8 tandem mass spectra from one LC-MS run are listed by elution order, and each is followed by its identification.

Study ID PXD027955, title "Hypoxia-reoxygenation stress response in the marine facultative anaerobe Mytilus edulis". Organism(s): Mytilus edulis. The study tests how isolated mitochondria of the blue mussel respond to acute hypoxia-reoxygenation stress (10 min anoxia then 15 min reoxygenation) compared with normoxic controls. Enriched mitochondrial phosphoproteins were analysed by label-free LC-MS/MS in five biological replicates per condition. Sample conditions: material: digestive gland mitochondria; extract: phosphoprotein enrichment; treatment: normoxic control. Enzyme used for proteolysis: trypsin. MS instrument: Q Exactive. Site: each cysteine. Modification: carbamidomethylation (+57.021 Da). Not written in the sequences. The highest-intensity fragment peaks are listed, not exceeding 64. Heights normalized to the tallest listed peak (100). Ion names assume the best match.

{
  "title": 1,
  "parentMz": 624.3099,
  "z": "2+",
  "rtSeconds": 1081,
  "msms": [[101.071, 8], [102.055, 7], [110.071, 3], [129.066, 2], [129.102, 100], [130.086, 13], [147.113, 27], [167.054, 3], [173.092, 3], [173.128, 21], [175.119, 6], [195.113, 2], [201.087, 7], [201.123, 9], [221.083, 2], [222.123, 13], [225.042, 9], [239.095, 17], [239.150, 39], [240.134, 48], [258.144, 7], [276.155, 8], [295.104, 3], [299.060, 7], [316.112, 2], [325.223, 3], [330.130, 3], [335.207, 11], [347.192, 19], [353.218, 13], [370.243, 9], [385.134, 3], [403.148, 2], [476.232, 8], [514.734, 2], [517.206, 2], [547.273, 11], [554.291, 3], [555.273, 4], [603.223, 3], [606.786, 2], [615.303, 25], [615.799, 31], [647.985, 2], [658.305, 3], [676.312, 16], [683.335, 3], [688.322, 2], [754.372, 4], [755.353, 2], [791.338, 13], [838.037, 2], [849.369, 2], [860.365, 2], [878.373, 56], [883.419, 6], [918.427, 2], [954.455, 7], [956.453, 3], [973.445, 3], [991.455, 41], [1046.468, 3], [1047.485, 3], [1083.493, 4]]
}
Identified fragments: a1 = 101.071 | immonium E = 102.055 | y1-H2O = 129.102 | y1-NH3 = 130.086 | y1 = 147.113 | internal-EA-CO = 173.092 | internal-IS-CO = 173.128 | internal-EA = 201.087 | internal-IS = 201.123 | b2-H2O = 239.150 | b2-NH3 = 240.134 | y2-H2O = 258.144 | y2 = 276.155 | internal-DEA = 316.112 | internal-EAE = 330.130 | y3 = 347.192 | b3-NH3 = 353.218 | b3 = 370.243 | y4 = 476.232 | y5 = 547.273 | b5-H2O = 554.291 | b5-NH3 = 555.273 | parent-H2O^2 = 615.303 | parent-NH3^2 = 615.799 | y6-H2O = 658.305 | y6 = 676.312 | b6-H2O = 683.335 | b7-H2O = 754.372 | b7-NH3 = 755.353 | y7 = 791.338 | y8-H2O = 860.365 | y8 = 878.373 | b8-H2O = 883.419 | b9-H2O = 954.455 | y9-H2O = 973.445 | y9 = 991.455 | b10-H2O = 1083.493
Match: QKISDEAEAEK
Match probability: 0.99
Lower-ranked matches: none in contention
Elemental formula: C51H86N14O22; Explained intensity: 83%; Neutral mass: 1246.605 Da

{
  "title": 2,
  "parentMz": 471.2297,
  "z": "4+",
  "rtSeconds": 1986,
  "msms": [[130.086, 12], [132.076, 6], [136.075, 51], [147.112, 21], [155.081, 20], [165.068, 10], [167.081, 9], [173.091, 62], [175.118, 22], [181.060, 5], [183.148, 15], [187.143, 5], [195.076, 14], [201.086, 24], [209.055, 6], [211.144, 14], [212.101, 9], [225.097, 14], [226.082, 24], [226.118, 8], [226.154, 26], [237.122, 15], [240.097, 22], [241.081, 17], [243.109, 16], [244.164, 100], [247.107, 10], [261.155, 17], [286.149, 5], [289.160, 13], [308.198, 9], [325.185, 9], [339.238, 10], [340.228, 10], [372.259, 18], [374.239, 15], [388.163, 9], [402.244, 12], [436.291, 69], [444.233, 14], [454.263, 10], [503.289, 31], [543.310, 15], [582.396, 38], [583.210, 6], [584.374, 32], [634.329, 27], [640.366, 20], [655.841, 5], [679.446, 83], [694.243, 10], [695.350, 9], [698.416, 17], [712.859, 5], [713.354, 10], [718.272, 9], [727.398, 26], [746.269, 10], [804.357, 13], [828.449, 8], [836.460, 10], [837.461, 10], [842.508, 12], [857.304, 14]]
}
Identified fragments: y1-NH3 = 130.086 | immonium Y = 136.075 | y1 = 147.112 | a2 = 173.091 | b2 = 201.086 | y2-H2O = 226.154 | y2 = 244.164 | internal-PPI = 308.198 | internal-PIK = 339.238 | y6^2 = 340.228 | y3 = 372.259 | internal-SHY = 388.163 | internal-PPIK = 436.291 | y5 = 582.396 | y6 = 679.446 | y12^2 = 712.859 | y7 = 842.508
Match: AEEQDNESHYPPIKPK
Match probability: 0.99
Lower-ranked matches: none in contention
Elemental formula: C82H124N22O29; Explained intensity: 47%; Neutral mass: 1880.890 Da

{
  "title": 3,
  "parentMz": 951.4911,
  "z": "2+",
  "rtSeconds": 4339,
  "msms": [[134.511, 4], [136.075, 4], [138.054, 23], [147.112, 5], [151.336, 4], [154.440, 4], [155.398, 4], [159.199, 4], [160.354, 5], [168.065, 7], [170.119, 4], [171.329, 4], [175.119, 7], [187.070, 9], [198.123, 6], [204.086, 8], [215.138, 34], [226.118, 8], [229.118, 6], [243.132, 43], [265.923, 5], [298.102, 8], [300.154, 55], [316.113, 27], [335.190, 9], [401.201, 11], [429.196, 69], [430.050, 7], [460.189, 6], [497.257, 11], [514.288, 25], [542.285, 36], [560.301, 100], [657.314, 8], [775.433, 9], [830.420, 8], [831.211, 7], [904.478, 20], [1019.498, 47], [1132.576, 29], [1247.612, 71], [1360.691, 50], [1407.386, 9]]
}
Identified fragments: y1 = 147.112 | internal-EG = 187.070 | internal-PQ-CO = 198.123 | a2 = 215.138 | internal-PQ = 226.118 | internal-ID = 229.118 | b2 = 243.132 | internal-EGE-H2O = 298.102 | b3 = 300.154 | internal-EGE = 316.113 | y3 = 335.190 | a4 = 401.201 | b4 = 429.196 | a5 = 514.288 | b5 = 542.285 | y5 = 560.301 | y7 = 775.433 | y15^2 = 830.420 | y8 = 904.478 | y9 = 1019.498 | y10 = 1132.576 | y11 = 1247.612 | y12 = 1360.691
Match: IEGEIIDIDESKPQSTK
Match probability: 0.99
Lower-ranked matches: none in contention
Elemental formula: C81H136N20O32; Explained intensity: 84%; Neutral mass: 1900.968 Da

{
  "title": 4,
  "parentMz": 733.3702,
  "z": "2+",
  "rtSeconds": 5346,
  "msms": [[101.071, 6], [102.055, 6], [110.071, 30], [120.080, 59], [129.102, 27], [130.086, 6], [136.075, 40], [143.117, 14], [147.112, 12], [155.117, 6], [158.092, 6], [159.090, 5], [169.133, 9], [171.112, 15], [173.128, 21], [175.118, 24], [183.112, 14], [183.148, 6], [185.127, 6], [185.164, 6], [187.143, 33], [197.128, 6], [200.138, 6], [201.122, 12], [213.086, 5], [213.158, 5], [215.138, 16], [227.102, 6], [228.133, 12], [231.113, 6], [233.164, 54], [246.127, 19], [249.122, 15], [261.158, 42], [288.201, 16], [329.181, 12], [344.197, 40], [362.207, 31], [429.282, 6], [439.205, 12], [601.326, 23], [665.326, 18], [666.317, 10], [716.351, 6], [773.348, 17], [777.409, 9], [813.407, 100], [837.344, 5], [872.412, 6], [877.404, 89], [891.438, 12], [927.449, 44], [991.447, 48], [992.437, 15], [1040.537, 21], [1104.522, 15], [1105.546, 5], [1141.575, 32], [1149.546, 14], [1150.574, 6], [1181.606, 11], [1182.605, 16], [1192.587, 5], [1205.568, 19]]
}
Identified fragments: immonium E = 102.055 | immonium F = 120.080 | y1-NH3 = 158.092 | y1 = 175.118 | a2 = 233.164 | b2 = 261.158 | y2 = 288.201 | internal-TLN = 329.181 | b3-H2O = 344.197 | b3 = 362.207 | y7^2 = 439.205 | y5-CH4SO = 601.326 | y5 = 665.326 | y6-CH4SO = 716.351 | y7-CH4SO = 813.407 | y7 = 877.404 | y8-CH4SO = 927.449 | y8 = 991.447 | y9-CH4SO = 1040.537 | y9 = 1104.522 | y10-CH4SO = 1141.575 | y10 = 1205.568
Match: IFTLNPDM[+15.9949]TEIR
Match probability: 0.99
Lower-ranked matches: none in contention
Elemental formula: C64H104N16O21S; Explained intensity: 59%; Protein's organism: Mytilus edulis; Neutral mass: 1464.726 Da

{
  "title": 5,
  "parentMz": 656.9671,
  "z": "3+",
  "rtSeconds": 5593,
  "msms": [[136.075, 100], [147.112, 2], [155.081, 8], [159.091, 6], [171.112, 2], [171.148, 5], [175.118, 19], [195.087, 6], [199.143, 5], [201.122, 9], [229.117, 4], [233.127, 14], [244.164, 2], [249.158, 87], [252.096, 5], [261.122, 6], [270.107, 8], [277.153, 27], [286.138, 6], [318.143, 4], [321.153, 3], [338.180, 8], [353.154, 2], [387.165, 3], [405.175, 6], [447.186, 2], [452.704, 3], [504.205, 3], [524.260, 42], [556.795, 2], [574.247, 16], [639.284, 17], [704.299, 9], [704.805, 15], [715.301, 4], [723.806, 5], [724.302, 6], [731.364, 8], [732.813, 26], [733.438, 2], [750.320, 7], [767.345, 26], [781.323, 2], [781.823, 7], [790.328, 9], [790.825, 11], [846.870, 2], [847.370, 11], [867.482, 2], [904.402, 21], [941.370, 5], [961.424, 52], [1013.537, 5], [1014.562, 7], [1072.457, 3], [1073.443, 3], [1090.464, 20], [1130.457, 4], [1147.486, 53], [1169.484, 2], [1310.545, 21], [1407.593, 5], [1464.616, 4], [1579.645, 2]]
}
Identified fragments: immonium Y = 136.075 | internal-GP = 155.081 | immonium W = 159.091 | y1 = 175.118 | internal-GH = 195.087 | internal-LD-CO = 201.122 | internal-LD = 229.117 | internal-PY-CO = 233.127 | a2 = 249.158 | internal-PY = 261.122 | internal-DGP = 270.107 | b2 = 277.153 | internal-LDG = 286.138 | internal-GPY = 318.143 | y2-NH3 = 321.153 | y2 = 338.180 | internal-PYGE = 447.186 | y6^2 = 452.704 | internal-PYGEG = 504.205 | y3 = 524.260 | y9^2 = 574.247 | y4 = 639.284 | y11^2 = 704.299 | y11^2 13C = 704.805 | y12-H2O^2 = 723.806 | y12-NH3^2 = 724.302 | y12^2 = 732.813 | y5-NH3 = 750.320 | y5 = 767.345 | y13-H2O^2 = 781.323 | y13^2 = 790.328 | y13^2 13C = 790.825 | y14^2 = 846.870 | y6 = 904.402 | y7 = 961.424 | y8-H2O = 1072.457 | y8-NH3 = 1073.443 | y8 = 1090.464 | y9-NH3 = 1130.457 | y9 = 1147.486 | y10 = 1310.545 | y11 = 1407.593 | y12 = 1464.616 | y13 = 1579.645
Match: LYLDGPYGEGHQDWYR
Match probability: 0.99
Lower-ranked matches: none in contention
Elemental formula: C91H121N23O27; Explained intensity: 89%; Protein's organism: Mytilus edulis; Neutral mass: 1967.879 Da

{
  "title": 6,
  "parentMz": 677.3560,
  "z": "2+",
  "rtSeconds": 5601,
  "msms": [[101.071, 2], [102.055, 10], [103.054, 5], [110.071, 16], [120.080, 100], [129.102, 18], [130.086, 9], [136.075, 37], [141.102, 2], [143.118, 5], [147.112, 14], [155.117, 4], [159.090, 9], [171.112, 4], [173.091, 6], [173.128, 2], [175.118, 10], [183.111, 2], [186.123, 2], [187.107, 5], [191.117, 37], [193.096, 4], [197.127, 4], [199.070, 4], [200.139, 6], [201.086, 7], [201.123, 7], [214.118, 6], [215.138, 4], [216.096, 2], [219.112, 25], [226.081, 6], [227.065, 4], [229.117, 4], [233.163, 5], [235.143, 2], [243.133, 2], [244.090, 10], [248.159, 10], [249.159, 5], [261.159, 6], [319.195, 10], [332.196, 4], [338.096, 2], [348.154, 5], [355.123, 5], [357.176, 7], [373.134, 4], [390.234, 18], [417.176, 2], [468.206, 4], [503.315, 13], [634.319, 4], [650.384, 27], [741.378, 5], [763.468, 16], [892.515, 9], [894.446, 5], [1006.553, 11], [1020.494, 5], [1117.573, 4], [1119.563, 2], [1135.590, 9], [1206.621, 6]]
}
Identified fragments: immonium E = 102.055 | immonium F = 120.080 | y1-H2O = 129.102 | y1-NH3 = 130.086 | y1 = 147.112 | internal-AT = 173.091 | a2 = 191.117 | internal-AE = 201.086 | internal-EI-CO = 215.138 | internal-EN-CO = 216.096 | b2 = 219.112 | internal-EN-H2O = 226.081 | internal-IF-CO = 233.163 | internal-EI = 243.133 | internal-EN = 244.090 | y2 = 248.159 | internal-IF = 261.159 | y3 = 319.195 | internal-FIA = 332.196 | b3 = 348.154 | internal-ENE-H2O = 355.123 | internal-NEI = 357.176 | internal-ENE = 373.134 | y4 = 390.234 | y5 = 503.315 | y6 = 650.384 | y7 = 763.468 | y8 = 892.515 | y9 = 1006.553 | y10 = 1135.590 | y11 = 1206.621
Match: FAENEIFIAATK
Match probability: 0.99
Lower-ranked matches: none in contention
Elemental formula: C63H96N14O19; Explained intensity: 69%; Protein's organism: Mytilus edulis; Neutral mass: 1352.697 Da

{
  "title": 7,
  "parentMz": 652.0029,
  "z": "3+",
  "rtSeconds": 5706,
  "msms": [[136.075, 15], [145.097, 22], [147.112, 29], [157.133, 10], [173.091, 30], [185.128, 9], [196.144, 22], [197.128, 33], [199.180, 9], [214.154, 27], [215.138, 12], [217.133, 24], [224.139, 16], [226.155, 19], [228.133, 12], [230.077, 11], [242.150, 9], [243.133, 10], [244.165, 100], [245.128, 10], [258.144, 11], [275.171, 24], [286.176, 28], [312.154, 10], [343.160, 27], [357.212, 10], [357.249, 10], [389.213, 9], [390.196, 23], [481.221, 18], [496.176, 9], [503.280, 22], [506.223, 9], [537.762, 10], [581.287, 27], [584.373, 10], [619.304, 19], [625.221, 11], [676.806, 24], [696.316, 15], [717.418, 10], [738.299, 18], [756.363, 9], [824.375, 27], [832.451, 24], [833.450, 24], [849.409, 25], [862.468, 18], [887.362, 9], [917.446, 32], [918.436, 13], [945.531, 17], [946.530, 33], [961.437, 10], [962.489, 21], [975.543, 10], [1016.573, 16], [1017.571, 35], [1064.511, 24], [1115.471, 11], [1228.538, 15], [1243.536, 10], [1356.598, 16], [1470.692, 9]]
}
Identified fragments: immonium Y = 136.075 | y1 = 147.112 | a2 = 214.154 | b2-H2O = 224.139 | y2-H2O = 226.155 | b2 = 242.150 | y2 = 244.165 | internal-DVQ = 343.160 | y3 = 357.249 | b8-H2O^2 = 481.221 | internal-DDQH = 496.176 | internal-YDVQ = 506.223 | b9-H2O^2 = 537.762 | b5-H2O = 581.287 | y5 = 584.373 | b10-H2O^2 = 619.304 | b11-H2O^2 = 676.806 | b6-H2O = 696.316 | b7-H2O = 824.375 | y7 = 862.468 | b8-H2O = 961.437 | y8 = 975.543
Match: QLLEDDQHIYDVQIPK
Match probability: 0.90
Lower-ranked matches: none in contention
Elemental formula: C87H136N22O29; Explained intensity: 38%; Protein's organism: Mytilus edulis; Neutral mass: 1952.987 Da

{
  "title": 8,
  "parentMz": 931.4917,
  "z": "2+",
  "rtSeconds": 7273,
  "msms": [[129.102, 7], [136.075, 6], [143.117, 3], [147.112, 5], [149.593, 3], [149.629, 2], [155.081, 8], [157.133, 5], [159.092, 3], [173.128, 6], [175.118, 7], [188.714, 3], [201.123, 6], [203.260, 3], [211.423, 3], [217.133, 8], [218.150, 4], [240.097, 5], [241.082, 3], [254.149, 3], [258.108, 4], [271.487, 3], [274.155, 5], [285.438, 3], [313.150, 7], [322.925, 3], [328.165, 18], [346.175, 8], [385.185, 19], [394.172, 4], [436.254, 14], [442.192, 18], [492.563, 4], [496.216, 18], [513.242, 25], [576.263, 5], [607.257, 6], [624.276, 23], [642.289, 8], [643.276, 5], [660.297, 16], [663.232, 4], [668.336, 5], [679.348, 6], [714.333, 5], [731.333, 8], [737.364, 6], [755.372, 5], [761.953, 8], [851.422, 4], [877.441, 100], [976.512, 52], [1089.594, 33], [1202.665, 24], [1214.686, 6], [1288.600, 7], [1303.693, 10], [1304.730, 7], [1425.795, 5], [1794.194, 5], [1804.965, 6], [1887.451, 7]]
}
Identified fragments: y1-H2O = 129.102 | y1 = 147.112 | internal-GP = 155.081 | y2-NH3 = 201.123 | y2 = 218.150 | b2-H2O = 240.097 | b2-NH3 = 241.082 | b2 = 258.108 | internal-PTN = 313.150 | internal-PFT-H2O = 328.165 | internal-PFT = 346.175 | b4-H2O = 394.172 | y4 = 436.254 | internal-PTNE = 442.192 | b6-H2O = 642.289 | b6-NH3 = 643.276 | b6 = 660.297 | b7-H2O = 755.372 | y8 = 877.441 | y9 = 976.512 | y10 = 1089.594 | y11 = 1202.665
Match: EQGPFTLIVPTNEAFAK
Match probability: 0.99
Lower-ranked matches: none in contention
Elemental formula: C86H132N20O26; Explained intensity: 57%; Protein's organism: Mytilus edulis; Neutral mass: 1860.969 Da